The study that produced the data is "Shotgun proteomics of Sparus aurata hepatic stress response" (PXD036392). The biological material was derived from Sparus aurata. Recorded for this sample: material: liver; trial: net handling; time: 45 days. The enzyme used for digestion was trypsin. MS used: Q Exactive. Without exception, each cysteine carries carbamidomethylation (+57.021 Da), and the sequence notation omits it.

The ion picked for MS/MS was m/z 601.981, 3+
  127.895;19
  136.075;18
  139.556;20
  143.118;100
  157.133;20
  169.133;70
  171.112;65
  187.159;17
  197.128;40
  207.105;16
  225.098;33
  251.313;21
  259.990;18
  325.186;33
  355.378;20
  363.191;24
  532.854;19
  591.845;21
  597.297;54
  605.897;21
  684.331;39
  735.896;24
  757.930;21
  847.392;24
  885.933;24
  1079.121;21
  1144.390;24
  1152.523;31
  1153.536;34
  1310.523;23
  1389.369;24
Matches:
1) GLATIPVSAFYSPEHSK [90%]
Modifications: none
Calculated mass: 1802.9203 Da
Intensity explained: 42%
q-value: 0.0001
Taxon: Sparus aurata
Measured neutral mass: 1802.921 Da
Ion assignments:
* 597.30 = y5
* 684.33 = y6
* 847.39 = y7
* 1152.52 = y10
* 171.11 = b2
* 325.19 = b4-H2O
* 143.12 = a2
* 136.08 = imm. Y
* 1153.54 = y10 isotope